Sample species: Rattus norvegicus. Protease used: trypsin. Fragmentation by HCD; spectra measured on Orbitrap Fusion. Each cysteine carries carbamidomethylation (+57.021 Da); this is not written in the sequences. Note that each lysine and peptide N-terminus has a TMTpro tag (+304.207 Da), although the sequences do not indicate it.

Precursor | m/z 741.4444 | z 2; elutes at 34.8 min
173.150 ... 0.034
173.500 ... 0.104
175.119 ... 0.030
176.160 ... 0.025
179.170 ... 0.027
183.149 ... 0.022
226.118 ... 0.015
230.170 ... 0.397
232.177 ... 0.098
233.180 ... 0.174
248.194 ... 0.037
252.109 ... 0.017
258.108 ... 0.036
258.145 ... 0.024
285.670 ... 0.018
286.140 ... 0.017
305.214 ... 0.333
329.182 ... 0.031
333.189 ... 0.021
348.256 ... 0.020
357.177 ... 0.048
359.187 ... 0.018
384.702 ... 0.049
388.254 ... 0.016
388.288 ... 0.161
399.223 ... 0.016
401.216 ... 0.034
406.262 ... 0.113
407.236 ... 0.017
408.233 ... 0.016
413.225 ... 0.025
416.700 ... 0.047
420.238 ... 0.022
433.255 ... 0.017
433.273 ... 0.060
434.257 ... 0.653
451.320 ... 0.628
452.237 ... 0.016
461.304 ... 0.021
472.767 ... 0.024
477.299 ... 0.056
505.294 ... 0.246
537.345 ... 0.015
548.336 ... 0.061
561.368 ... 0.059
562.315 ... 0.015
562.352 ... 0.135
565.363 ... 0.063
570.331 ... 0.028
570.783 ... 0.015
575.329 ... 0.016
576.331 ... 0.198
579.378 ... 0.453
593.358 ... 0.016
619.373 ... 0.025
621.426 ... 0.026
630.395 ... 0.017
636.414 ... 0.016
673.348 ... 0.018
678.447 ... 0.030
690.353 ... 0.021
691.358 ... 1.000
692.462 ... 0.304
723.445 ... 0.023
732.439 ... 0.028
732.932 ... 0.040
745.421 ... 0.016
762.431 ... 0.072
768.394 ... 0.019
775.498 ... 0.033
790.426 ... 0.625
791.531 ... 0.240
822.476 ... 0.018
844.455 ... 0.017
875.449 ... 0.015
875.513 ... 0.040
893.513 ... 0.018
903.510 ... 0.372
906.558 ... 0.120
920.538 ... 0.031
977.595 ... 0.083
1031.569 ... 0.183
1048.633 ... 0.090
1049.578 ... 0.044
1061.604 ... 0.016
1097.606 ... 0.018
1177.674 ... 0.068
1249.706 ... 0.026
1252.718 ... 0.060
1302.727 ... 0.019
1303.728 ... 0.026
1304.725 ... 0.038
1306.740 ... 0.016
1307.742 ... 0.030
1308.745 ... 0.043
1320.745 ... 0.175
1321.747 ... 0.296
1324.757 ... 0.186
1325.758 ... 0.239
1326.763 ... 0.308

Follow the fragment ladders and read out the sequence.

The precursor ion at m/z 741.4444 carries charge 2+, so its neutral mass is 1480.874 Da.

y-ion series, C-terminus onward, starting at 19.018 (water plus a proton):
y1 451.320: +432.302 = K(+304.21)
y2 579.378: +128.058 = Q
y3 692.462: +113.084 = L/I
y4 791.531: +99.069 = V
y5 906.558: +115.027 = D
y6 977.595: +71.037 = A
y7 1048.633: +71.038 = A
Step from the final y ion to the whole peptide (MH+): 433.25 = E with the terminal +304.21

The b ladder begins at 1.007 (a proton) and is read from the N-terminus:
b1 434.257: +433.250 = E with the terminal +304.21
b2 505.294: +71.037 = A
b3 576.331: +71.037 = A
b4 691.358: +115.027 = D
b5 790.426: +99.068 = V
b6 903.510: +113.084 = L/I
b7 1031.569: +128.059 = Q
From the last b ion to the whole peptide (MH+, less water): 432.30 = K(+304.21)

Peptide: EAADVIQK | calculated mass: 1480.875 Da. These steps cannot tell L from I.

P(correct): 0.99
Annotated peaks: y1 (451.320); y2 (579.378); y3 (692.462); y4 (791.531); y5 (906.558); y6 (977.595); y7 (1048.633); b1 (434.257); b2 (505.294); b3 (576.331); b4 (691.358); b5 (790.426); b6 (903.510); b7 (1031.569); y2-H2O (561.368); y2-NH3 (562.352); b4-H2O (673.348); a1 (406.262); a2 (477.299); a3 (548.336); a5 (762.431); a6 (875.513); precursor-H2O^2 (732.439); precursor-NH3^2 (732.932); int. AAD (258.108); int. ADV (286.140); int. AADV (357.177); int. ADVI (399.223); intact tag (305.214)